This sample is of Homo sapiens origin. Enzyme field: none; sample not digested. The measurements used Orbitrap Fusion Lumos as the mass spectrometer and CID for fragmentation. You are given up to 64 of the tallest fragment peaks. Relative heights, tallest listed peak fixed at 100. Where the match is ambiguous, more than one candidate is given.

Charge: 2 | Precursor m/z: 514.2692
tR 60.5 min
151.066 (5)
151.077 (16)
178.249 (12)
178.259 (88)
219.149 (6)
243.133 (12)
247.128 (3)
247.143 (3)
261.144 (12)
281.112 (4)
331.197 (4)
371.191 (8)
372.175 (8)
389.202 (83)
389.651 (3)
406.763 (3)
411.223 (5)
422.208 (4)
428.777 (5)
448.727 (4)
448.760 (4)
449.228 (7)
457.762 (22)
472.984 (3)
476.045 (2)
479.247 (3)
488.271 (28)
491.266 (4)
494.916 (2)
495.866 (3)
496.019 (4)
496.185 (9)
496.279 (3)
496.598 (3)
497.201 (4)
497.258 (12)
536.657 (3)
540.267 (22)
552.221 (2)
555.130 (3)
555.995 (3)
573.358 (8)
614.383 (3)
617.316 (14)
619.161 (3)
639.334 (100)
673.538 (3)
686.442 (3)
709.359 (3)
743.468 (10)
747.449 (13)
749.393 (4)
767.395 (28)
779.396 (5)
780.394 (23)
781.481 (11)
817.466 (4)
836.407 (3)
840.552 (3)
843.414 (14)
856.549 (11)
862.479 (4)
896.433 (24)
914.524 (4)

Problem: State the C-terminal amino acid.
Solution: Leucine or isoleucine [L/I].

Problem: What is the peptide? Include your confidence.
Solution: ALPEEVQEL - 99%

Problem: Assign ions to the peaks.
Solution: y2 = 261.144, y3 = 389.202, y4 = 488.271, y5 = 617.316, y7 = 843.414, b4 = 411.223, b5 = 540.267, b6 = 639.334, b7 = 767.395, b8 = 896.433, y2-H2O = 243.133, y3-H2O = 371.191, y3-NH3 = 372.175, b7-H2O = 749.393
Probably co-isolated: ATLGLVDIVK (2+, m/z 514.82): y5 = 573.358, y6 = 686.442, y7 = 743.468, y8 = 856.549